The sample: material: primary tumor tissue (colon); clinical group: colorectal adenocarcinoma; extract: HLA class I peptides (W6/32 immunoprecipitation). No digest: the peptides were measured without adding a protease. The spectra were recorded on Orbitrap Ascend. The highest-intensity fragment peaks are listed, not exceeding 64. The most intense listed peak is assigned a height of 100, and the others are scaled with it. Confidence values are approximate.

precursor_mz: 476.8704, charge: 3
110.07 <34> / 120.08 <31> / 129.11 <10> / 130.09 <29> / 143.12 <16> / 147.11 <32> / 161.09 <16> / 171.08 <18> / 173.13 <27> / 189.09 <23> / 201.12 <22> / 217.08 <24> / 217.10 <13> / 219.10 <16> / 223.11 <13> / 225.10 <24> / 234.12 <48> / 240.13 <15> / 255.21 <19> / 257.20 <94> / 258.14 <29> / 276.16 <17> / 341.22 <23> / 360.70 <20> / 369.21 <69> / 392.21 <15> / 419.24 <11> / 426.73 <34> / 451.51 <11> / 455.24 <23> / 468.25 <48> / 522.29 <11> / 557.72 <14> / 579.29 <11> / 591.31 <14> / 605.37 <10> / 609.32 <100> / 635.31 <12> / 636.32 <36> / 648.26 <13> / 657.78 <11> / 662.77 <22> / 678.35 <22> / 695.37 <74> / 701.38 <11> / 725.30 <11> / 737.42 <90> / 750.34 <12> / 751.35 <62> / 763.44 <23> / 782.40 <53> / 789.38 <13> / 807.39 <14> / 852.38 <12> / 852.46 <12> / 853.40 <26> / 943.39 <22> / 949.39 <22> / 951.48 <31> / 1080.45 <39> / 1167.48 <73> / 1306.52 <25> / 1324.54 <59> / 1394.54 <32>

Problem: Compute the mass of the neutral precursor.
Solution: Take the m/z, subtract 1.00728, multiply what remains by 3, and you get 1427.589 Da.

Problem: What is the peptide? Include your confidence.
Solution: NFSHGTHEYHAE
P(correct): 99%

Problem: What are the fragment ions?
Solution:
219.10 → y2
648.26 → y5
943.39 → y8
1080.45 → y9
1167.48 → y10
657.78 → y11^2
234.12 → a2
110.07 → imm. H
120.08 → imm. F

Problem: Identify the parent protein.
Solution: Pyruvate kinase PKM (PKM, P14618), residues 75 to 86.

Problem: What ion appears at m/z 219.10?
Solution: The signal at m/z 219.10 is annotated y2: the last 2 residues (AE), charge 1+.

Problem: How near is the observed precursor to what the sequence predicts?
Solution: The m/z calculates to 476.8691, so the error is +2.7 ppm.